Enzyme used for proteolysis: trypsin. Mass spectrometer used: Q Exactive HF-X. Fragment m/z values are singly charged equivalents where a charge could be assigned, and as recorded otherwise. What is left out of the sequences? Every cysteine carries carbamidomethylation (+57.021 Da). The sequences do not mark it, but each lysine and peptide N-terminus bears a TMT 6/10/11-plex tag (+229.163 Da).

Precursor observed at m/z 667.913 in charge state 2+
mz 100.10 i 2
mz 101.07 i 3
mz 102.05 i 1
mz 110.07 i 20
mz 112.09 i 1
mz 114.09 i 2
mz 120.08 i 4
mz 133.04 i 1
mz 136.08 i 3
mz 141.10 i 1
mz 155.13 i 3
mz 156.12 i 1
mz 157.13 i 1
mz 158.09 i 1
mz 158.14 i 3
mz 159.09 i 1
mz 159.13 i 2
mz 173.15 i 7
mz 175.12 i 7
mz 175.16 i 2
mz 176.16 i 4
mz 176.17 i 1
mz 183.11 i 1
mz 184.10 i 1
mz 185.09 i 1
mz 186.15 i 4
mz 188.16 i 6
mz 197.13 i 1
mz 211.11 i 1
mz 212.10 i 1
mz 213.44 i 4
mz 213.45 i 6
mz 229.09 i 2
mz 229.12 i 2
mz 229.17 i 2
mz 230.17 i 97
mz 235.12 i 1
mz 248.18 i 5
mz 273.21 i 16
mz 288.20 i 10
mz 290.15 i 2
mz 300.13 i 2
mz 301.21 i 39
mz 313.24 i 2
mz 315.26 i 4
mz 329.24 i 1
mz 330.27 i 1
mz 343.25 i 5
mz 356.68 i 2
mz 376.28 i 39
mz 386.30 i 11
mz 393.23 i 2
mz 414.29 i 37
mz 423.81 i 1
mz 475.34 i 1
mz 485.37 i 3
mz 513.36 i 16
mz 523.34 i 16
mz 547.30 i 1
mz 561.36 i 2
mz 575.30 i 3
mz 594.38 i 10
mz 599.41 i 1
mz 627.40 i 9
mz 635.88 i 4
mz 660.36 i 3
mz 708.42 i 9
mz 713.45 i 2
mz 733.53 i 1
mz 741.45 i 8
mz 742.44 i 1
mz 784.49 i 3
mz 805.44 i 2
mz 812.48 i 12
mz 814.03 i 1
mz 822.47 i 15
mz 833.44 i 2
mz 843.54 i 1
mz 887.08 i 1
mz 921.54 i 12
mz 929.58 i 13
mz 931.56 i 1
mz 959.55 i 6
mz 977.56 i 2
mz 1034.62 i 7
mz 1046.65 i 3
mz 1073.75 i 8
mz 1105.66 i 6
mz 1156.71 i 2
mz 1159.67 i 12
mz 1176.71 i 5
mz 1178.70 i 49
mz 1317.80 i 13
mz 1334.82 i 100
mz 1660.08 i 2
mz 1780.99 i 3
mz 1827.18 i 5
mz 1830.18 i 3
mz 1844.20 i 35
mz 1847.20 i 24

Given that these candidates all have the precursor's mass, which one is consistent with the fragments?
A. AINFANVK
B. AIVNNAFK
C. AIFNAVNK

The peptide is AIVNNAFK (B). b and y ions matched: 7 for A, 14 for B and 7 for C.

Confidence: 0.99
Assigned peaks: 120.08 is imm. F, 230.17 is whole tag, 273.21 is a1, 300.13 is int(NNA), 301.21 is b1, 376.28 is y1, 386.30 is a2, 414.29 is b2, 485.37 is a3, 513.36 is b3, 523.34 is y2, 594.38 is y3, 599.41 is a4, 627.40 is b4, 708.42 is y4, 713.45 is a5, 741.45 is b5, 784.49 is a6, 805.44 is y5-17, 812.48 is b6, 822.47 is y5, 921.54 is y6, 931.56 is a7, 959.55 is b7, 1034.62 is y7, 1334.82 is p